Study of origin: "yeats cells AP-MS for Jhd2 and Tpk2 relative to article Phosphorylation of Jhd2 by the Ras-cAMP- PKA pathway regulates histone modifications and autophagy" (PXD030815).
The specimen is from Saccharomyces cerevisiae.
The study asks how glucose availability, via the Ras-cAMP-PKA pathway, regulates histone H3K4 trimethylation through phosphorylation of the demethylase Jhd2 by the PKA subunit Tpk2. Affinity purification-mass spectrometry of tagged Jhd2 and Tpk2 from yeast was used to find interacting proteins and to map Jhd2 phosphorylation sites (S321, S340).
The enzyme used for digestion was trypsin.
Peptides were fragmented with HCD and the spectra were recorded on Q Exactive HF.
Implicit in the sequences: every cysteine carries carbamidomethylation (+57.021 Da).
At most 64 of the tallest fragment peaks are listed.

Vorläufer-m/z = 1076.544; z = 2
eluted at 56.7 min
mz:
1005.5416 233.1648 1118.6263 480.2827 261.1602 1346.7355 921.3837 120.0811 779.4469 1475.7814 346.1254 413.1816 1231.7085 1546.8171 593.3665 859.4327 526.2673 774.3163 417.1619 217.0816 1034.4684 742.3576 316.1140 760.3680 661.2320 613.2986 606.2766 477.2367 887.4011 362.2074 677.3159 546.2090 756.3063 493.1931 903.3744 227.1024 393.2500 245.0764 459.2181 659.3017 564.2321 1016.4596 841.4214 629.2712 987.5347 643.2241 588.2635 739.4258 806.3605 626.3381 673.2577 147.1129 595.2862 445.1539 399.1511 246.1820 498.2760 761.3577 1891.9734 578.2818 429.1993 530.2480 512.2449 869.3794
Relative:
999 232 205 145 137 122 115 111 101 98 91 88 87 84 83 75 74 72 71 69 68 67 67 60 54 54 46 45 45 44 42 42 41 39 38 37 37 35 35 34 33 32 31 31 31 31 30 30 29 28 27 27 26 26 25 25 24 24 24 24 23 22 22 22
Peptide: FITDEAEDLIPEWLSFVK, 99%
Mods: none; Theoretical neutral mass: 2151.0776 Da; Share of listed intensity explained: 81%; Residues the ladder does not order: F1-I2, P11-E12
Ions assigned: 1005.54 = y8+ | 233.16 = a2+ | 1118.63 = y9+ | 480.28 = y4+ | 261.16 = b2+ | 1346.74 = y11+ | 921.38 = b8+ | 120.08 = imm. F | 779.45 = y6+ | 1475.78 = y12+ | 346.13 = int TDE | 413.18 = int PEW | 1231.71 = y10+ | 1546.82 = y13+ | 593.37 = y5+ | 526.27 = int IPEW | 417.16 = int TDEA | 217.08 = int TD | 1034.47 = b9+ | 316.11 = int DEA | 760.37 = int PEWLSF | 613.30 = int PEWLS | 606.28 = b5+ | 477.24 = b4+ | 362.21 = b3+ | 677.32 = b6+ | 903.37 = b8-H2O+ | 227.10 = int PE | 393.25 = y3+ | 245.08 = int DE | 659.30 = b6-H2O+ | 1016.46 = b9-H2O+ | 987.53 = y8-H2O+ | 588.26 = b5-H2O+ | 806.36 = b7+ | 147.11 = y1+ | 445.15 = int DEAE | 246.18 = y2+ | 578.28 = a5+ | 429.20 = int AEDL